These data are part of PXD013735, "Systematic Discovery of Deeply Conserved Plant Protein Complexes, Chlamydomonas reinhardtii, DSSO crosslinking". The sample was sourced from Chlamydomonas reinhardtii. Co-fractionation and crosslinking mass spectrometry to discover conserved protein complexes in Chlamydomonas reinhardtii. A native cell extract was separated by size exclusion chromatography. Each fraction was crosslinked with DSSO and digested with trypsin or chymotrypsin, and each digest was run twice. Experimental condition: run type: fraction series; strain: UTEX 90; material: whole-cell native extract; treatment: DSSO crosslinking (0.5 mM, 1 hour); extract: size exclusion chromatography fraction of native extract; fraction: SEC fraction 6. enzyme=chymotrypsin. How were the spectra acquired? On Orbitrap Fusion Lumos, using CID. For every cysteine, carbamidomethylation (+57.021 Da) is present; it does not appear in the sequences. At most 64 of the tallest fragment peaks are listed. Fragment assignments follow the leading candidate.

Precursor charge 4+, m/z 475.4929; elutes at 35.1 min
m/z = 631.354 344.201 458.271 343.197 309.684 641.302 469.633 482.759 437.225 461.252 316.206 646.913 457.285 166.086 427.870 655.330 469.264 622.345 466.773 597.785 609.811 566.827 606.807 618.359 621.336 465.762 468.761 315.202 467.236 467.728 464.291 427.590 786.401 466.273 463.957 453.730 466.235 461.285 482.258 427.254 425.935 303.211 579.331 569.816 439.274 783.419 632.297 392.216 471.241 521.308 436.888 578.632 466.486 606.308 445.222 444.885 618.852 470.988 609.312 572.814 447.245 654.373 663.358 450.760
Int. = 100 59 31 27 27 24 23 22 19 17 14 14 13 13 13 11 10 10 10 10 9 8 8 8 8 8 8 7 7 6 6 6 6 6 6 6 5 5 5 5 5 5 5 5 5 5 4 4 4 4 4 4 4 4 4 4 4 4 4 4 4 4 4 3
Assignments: 166.086 y1 | 309.684 y6^2 | 427.870 b12^3 | 464.291 y4 | 470.988 prec-18^4 | 471.241 prec-17^4 | 521.308 y5 | 578.632 b17^3 | 597.785 b11^2 | 618.359 y6 | 632.297 b12-18^2 | 641.302 b12^2
Leading candidate: YRRN[+0.9840]GTGPAGYSPGIGKF (fair)